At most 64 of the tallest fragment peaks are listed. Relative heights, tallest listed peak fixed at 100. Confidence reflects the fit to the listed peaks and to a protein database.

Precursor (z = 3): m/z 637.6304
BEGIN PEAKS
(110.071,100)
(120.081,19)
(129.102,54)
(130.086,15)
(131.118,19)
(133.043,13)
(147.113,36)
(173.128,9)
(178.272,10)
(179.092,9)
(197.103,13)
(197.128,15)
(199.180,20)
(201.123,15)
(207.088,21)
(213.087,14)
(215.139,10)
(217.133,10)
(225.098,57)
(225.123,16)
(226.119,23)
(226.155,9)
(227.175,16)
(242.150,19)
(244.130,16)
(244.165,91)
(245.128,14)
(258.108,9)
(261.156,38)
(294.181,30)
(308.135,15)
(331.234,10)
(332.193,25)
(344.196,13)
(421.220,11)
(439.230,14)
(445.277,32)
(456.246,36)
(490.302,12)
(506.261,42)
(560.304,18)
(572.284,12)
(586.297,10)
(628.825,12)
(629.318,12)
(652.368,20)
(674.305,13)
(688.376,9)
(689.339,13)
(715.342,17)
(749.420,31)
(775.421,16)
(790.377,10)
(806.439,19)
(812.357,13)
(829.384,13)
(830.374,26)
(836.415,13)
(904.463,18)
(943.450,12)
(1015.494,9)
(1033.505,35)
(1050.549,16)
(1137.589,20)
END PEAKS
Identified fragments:
147.113	y1+
244.165	y2+
456.246	y4+
652.368	y6+
749.420	y7+
806.439	y8+
201.123	b2+
674.305	b6+
129.102	y1-H2O+
130.086	y1-NH3+
226.155	y2-H2O+
173.128	a2+
226.119	internal AGP
294.181	internal PPV
506.261	internal PPVPD
133.043	C(cam) immonium
Ranking: {"VTDTQEAEC(+57.02)AGPPVPDPK": 0.90}
Modifications: carbamidomethylation on C9
Bond coverage: 8 of 17
Measured neutral mass: 1909.869 Da
Order taken from the database: V1-T2, D3-E6, A7-A10, P13-V14, P15-D16

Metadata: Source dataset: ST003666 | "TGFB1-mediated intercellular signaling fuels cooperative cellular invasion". Species sampled: Homo sapiens. The digestion used trypsin. The fragmentation method was HCD, and the measurements were made on Thermo Orbitrap Fusion Lumos Tribrid.